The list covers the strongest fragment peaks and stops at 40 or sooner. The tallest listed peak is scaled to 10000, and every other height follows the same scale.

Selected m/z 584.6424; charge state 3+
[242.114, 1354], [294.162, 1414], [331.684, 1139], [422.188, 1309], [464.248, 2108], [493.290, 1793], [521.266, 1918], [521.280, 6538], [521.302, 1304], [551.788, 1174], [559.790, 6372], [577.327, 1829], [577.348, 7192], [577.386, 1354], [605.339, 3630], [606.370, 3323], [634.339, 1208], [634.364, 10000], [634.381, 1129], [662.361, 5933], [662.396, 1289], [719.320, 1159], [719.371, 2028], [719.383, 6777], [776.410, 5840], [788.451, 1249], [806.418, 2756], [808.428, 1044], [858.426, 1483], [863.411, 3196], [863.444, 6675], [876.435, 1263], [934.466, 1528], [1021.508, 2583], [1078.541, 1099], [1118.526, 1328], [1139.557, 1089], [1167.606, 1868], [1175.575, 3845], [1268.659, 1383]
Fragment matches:
242.11 → internal-PGS
331.68 → y6²⁺
493.29 → a5
521.28 → b5
559.79 → y12²⁺
605.34 → y5
606.37 → a6
634.36 → b6
662.36 → y6
719.38 → y7
788.45 → b8
806.42 → y8
1021.51 → y11
Shortlist:
1) H[Carbamidomethyl]GVAVIPGSASGGPGYIR - 0.20
2) [Carbamidomethyl]-HGVAVIPGSASGGPGYIR - 0.10
These differ only in where the modification sits.
Observed mass: 1750.905 Da

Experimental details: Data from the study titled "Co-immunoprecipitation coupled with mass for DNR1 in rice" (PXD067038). organism=Oryza sativa. The sample: strain: Zhonghua 11; genotype: pAct::DNR1-Flag transgenic; treatment: anti-Flag co-immunoprecipitation of DNR1-Flag; extract: anti-Flag immunoprecipitate, gel band. The digestion used trypsin. The measurements used autoflex as the mass spectrometer and CID for fragmentation.